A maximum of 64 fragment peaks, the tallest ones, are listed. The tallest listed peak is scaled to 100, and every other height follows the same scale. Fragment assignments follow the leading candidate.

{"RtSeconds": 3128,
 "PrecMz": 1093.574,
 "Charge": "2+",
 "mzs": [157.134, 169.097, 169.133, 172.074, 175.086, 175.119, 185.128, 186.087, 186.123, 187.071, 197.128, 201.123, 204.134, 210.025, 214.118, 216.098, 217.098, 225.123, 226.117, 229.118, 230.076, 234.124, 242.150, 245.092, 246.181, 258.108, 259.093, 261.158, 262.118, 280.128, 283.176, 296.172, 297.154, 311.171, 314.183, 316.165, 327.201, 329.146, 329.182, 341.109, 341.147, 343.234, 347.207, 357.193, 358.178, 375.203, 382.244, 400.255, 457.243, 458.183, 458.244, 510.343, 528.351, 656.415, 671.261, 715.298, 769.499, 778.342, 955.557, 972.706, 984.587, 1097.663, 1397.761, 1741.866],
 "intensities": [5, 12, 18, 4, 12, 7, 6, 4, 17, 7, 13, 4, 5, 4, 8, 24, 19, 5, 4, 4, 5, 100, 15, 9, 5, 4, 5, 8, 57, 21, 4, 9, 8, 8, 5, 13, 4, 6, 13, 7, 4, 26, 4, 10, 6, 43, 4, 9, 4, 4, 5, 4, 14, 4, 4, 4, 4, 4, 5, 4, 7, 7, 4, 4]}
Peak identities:
204.134 y1 +K(cam)
400.255 y3 +PV
528.351 y4 +K
656.415 y5 +Q
769.499 y6 +I
984.587 y8 +SQ
1097.663 y9 +I
262.118 b2 +NF
375.203 b3 +L
186.123 y1-H2O
382.244 y3-H2O
510.343 y4-H2O
245.092 b2-NH3
357.193 b3-H2O
358.178 b3-NH3
234.124 a2
347.207 a3
157.134 LA-CO internal
169.133 PV-CO internal
185.128 LA internal
187.071 GE internal
197.128 PV internal
201.123 IS internal
214.118 NV internal
216.098 SQ internal
230.076 DN internal
242.150 QI internal
258.108 AGE internal
259.093 EE internal
261.158 FL internal
311.171 ISQ-H2O internal
327.201 NVI internal
329.146 DNV internal
329.182 ISQ internal
457.243 SQIQ internal
Candidates, best first:
#1 NFLAGEEDNVISQIQKPVK(cam) (prob. 50%)
#2 NFLAGEEDNVISQIQK(cam)PVK (prob. 20%)
The peaks do not settle the modification site.

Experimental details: Protein digestion was performed with trypsin. Peptide fragmentation: HCD.